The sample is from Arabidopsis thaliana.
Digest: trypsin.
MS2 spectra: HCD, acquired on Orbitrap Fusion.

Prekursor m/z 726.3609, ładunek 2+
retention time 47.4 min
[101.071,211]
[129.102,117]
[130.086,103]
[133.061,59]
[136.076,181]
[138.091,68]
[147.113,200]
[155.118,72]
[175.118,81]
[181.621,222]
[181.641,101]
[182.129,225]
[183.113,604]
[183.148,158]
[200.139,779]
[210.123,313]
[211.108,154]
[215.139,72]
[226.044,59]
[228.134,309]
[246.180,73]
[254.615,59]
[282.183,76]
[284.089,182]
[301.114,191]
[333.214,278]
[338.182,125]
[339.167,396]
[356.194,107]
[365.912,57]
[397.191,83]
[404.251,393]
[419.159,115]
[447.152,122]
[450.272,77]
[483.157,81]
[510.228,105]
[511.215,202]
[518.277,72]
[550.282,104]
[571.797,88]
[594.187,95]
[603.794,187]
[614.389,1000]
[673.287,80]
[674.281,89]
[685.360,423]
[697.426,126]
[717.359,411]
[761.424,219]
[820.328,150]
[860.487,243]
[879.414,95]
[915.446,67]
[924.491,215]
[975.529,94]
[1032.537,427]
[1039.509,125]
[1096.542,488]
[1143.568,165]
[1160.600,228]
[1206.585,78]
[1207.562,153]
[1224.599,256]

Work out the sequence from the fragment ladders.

The precursor appears at m/z 726.3609 with charge 2+; its neutral mass is 1450.707 Da.

The y series is read from the C-terminus and starts from water plus a proton (19.018):
y1 147.113: +128.095 = K
y2 246.180: +99.067 = V
y3 333.214: +87.034 = S
y4 404.251: +71.037 = A
y6 614.389: +210.138 = maybe L/I + P; order not shown
y7 761.424: +147.035 = M(+15.99)
y8 924.491: +163.067 = Y
y9 1039.509: +115.018 = D
y10 1096.542: +57.033 = G
y11 1224.599: +128.057 = Q
From the final y ion to the full peptide (MH+): 227.12 = maybe L/I + N, or Q + V; order not shown

b ions: N-terminus first, starting mass one proton (1.007):
b2 228.134: +227.127 = maybe A + R, or L/I + N, or Q + V; order not shown
b3 356.194: +128.060 = Q

Result: <gap 227.127>QGDYM(+15.99)<gap 210.138>ASVK, incomplete where a mass is shown.

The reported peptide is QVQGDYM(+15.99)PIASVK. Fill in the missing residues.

227.127: QV, 227.127 by calculation
210.138: PI, 210.137 by calculation
The peptide's calculated mass is 1450.713 Da.

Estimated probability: 99%
Marked peaks:
* 614.389 = y6
* 200.139 = a2
* 1096.542 = y10
* 1032.537 = y10-CH4SO
* 717.359 = parent-H2O^2
* 339.167 = b3-NH3
* 404.251 = y4
* 210.123 = b2-H2O
* 228.134 = b2
* 333.214 = y3
* 1224.599 = y11
* 860.487 = y8-CH4SO
* 1160.600 = y11-CH4SO
* 761.424 = y7
* 924.491 = y8
* 101.071 = a1
* 511.215 = b5-NH3
* 147.113 = y1
* 301.114 = int QGD
* 603.794 = y11-H2O^2
* 136.076 = imm Y
* 211.108 = b2-NH3
* 1207.562 = y11-NH3
* 820.328 = b7-H2O
* 697.426 = y7-CH4SO
* 1039.509 = y9
* 338.182 = b3-H2O
* 129.102 = y1-H2O
* 356.194 = b3
* 510.228 = b5-H2O
* 130.086 = y1-NH3
* 674.281 = b6-NH3
* 483.157 = int GDYM(+15.99)
* 673.287 = b6-H2O
* 1206.585 = y11-H2O
* 282.183 = int PIA
* 246.180 = y2